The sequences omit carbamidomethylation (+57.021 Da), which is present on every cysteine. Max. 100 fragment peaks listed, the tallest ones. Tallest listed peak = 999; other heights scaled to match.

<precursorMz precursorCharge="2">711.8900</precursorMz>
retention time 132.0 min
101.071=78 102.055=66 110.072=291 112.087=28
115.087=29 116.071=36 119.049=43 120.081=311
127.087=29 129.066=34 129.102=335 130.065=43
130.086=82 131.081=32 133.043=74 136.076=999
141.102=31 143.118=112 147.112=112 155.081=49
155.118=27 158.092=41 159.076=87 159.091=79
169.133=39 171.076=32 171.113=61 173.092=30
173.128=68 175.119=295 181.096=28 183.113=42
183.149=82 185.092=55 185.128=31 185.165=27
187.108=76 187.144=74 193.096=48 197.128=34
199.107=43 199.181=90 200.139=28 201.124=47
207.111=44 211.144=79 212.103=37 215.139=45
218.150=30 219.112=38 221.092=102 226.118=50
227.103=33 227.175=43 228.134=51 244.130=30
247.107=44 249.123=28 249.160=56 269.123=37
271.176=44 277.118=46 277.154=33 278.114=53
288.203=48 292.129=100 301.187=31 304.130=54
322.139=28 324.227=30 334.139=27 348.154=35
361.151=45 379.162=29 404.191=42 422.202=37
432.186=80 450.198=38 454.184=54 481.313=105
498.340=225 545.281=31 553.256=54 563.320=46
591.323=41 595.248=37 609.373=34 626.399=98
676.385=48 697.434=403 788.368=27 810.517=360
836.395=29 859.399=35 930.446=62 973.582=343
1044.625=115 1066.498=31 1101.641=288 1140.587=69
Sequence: TGYGAYLAQPLLR
Match confidence: 99%
PTMs: none
Error: -0.9 ppm
Source protein: Proteasome subunit beta type-4 (PSMB4, P28070)
Location: 184-196
Taxon: Homo sapiens
Observed mass: 1421.765 Da
Order not fixed by the main ion series: T1-G2, P10-L11
Peak annotations: 136.076 [imm(Y)], 697.434 [y6], 810.517 [y7], 973.582 [y8], 175.119 [y1], 1101.641 [y10], 498.340 [y4], 1044.625 [y9], 481.313 [y4-NH3], 221.092 [int(GY)], 292.129 [int(YGA)], 626.399 [y5], 199.181 [int(LL-CO)], 159.076 [b2], 183.149 [int(PL-CO)], 432.186 [b5-H2O], 211.144 [int(PL)], 101.071 [imm(Q)], 249.160 [int(YL-CO)], 304.130 [b3-H2O], 278.114 [int(GYG)], 226.118 [int(QP)], 193.096 [int(GY-CO)], 288.203 [y2], 361.151 [b4-H2O], 271.176 [y2-NH3], 227.175 [int(LL)], 158.092 [y1-NH3], 450.198 [b5], 422.202 [a5], 595.248 [b6-H2O], 129.066 [int(GA)], 609.373 [y5-NH3], 277.154 [int(YL)], 131.081 [a2], 185.128 [int(LA)], 324.227 [int(PLL)], 379.162 [b4], 112.087 [imm(R-NH3)], 322.139 [b3]

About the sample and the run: The material is from Homo sapiens. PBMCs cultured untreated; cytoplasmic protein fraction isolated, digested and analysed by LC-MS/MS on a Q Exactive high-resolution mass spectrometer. Sample details: material: peripheral blood mononuclear cells; treatment: untreated control; extract: cytoplasmic proteins; method: LC-MS/MS, Q Exactive. Peptides were fragmented with HCD.